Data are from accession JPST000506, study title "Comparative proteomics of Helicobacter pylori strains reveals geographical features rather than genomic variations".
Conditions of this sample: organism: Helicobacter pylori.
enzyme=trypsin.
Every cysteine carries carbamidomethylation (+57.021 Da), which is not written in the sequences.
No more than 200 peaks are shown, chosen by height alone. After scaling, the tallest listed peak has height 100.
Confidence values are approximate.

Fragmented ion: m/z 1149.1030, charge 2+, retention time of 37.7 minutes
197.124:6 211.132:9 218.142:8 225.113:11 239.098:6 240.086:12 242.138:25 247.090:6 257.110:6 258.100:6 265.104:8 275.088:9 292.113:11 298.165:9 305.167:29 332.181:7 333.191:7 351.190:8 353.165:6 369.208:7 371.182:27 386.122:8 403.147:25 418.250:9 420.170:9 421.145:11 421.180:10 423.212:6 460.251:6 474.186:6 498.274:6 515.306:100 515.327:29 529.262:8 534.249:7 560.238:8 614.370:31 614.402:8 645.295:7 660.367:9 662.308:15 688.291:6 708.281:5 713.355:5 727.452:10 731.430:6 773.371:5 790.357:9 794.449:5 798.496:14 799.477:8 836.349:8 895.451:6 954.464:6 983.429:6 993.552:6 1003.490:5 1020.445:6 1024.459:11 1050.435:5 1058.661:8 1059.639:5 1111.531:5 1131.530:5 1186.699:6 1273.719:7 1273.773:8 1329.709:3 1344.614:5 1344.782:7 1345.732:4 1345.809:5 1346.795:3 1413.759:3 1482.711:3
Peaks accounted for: 515.327 y5 | 614.370 y6 | 727.452 y7 | 798.496 y8 | 1058.661 y10 | 1186.699 y11 | 1273.773 y12 | 1344.782 y13 | 371.182 b3 | 534.249 b4 | 662.308 b5 | 790.357 b6 | 1024.459 b8 | 645.295 b5-NH3 | 1482.711 b12-NH3
Suggested sequence: LQEYQQYASQFLALVPLSAK
Match probability: 90%
Mods: none
Chemical formula: C107H165N25O31
Precursor mass error: -8.2 ppm
Bonds covered: 12 of 19
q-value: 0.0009
Source protein: GTPase Era (era, A0A7K1P1T8)
Residues: 137-156
Order taken from the database: L1-E3, F11-L12, P16-K20